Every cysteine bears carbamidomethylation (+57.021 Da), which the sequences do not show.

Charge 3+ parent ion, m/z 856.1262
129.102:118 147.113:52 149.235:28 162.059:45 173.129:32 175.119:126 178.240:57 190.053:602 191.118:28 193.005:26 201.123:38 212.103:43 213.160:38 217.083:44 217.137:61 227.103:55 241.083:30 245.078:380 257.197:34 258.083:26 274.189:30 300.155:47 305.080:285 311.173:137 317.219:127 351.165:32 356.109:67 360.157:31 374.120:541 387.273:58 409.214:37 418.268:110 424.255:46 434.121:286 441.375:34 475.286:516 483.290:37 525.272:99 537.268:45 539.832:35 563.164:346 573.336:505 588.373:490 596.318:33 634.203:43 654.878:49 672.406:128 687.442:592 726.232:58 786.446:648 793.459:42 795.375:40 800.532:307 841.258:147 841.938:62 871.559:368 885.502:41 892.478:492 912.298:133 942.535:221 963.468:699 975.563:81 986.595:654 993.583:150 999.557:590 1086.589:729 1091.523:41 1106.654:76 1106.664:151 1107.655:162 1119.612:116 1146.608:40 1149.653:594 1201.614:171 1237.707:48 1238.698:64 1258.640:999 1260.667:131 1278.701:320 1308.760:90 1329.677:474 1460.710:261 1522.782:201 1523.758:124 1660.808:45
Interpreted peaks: 175.119 is y1 | 274.189 is y2 | 387.273 is y3 | 573.336 is y5 | 672.406 is y6 | 786.446 is y7 | 885.502 is y8 | 942.535 is y9 | 999.557 is y10 | 1086.589 is y11 | 1201.614 is y12 | 1258.640 is y13 | 1329.677 is y14 | 1460.710 is y15 | 1660.808 is y17 | 257.197 is b2 | 129.102 is b2 2+ | 483.290 is b4 | 793.459 is b7 | 993.583 is b9 | 1106.654 is b10 | 1237.707 is b11 | 654.878 is b12 2+ | 975.563 is b9-H2O | 300.155 is int GEL | 311.173 is int PNV | 424.255 is int PNVL | 537.268 is int PEPNV
ID: KKPEPNVLSLMAGDSGGVNVGELVR [99%]
Modified residues: none
Elemental formula: C110H188N32O36S
Monoisotopic mass: 2565.3585 Da
Error: -0.7 ppm
Intensity explained: 37%
Bond coverage: 19 of 24
Order taken from the database: P3-E4, P5-V7, G21-E22

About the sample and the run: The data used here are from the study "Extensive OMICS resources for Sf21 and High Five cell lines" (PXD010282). Species listed for the study: Spodoptera frugiperda and Trichoplusia ni. Sample conditions: strain: High Five; material: cells; extract: tryptic peptides, high pH reversed-phase prefractionated; method: MaxQuant Andromeda peak list, HCD FTMS. Enzyme: trypsin. The peak lists were processed by MaxQuant, which moves fragments of known charge to their 1+ m/z.